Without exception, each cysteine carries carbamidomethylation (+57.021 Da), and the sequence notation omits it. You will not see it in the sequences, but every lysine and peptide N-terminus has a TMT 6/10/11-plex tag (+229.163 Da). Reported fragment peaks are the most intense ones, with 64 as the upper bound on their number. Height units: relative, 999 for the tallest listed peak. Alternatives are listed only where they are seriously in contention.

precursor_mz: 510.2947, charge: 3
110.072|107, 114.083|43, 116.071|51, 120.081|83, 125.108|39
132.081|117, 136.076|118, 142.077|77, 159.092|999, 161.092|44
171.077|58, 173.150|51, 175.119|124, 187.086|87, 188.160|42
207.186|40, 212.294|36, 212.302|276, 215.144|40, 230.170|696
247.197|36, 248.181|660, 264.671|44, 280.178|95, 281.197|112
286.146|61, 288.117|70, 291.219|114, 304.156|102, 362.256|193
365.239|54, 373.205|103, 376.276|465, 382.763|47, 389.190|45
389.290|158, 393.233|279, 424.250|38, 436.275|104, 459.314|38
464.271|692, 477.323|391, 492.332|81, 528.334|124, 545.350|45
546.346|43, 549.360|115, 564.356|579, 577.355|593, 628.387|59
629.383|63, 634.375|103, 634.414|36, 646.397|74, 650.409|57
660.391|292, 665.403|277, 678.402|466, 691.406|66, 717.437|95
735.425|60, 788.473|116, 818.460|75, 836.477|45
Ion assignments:
376.276,y1 +K
477.323,y2 +T
564.356,y3 +S
665.403,y4 +T
393.233,b1 +Y
464.271,b2 +A
577.355,b3 +I
678.402,b4 +T
459.314,y2-H2O
546.346,y3-H2O
660.391,b4-H2O
365.239,a1
436.275,a2
549.360,a3
650.409,a4
136.076,imm Y
159.092,imm W
230.170,tag ion
Best match: YAITWTSTK [0.99]
Elemental formula: C66[13C]8H115N13[15N]2O19; Precursor error: -5.2 ppm; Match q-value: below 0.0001; Precursor neutral mass: 1527.862 Da; Residues the ladder does not order: none

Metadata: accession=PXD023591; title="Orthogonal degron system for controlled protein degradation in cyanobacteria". Sample organism: Synechococcus elongatus PCC 7942 = FACHB-805. The sample: strain: PCC 7942; method: TMT labelling, nanoLC-MS/MS Q Exactive HF-X, HCD DDA; mixed conditions: uninduced, 2 h induced, 4 h induced degron system (3 replicates each). The sample was digested using trypsin.